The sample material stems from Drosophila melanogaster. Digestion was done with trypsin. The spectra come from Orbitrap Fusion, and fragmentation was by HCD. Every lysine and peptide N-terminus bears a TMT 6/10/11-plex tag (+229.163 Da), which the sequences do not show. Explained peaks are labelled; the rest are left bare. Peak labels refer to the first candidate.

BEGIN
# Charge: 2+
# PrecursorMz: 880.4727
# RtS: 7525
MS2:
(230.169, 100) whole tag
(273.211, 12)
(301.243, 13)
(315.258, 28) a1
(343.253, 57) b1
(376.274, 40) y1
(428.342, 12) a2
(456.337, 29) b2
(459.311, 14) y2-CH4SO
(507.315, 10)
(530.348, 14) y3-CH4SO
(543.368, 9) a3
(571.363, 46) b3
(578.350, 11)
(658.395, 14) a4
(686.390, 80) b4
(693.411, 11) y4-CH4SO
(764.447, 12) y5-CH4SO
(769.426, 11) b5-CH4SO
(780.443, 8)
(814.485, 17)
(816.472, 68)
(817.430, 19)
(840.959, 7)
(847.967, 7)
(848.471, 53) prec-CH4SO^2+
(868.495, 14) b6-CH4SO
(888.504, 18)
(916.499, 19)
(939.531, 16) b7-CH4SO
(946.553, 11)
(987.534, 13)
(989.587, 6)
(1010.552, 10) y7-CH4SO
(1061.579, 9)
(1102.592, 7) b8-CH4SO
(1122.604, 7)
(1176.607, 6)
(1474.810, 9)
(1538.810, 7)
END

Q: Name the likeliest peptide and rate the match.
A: LIDDM(ox)VAYAM(ox)K (0.99)

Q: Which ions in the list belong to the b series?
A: b1, b2, b3 and b4.

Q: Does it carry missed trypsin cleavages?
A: No site was missed.

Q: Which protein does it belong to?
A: Isocitrate dehydrogenase [NADP] (Idh, B7Z0E0), residues 311 to 321 (shared; other genes: 1).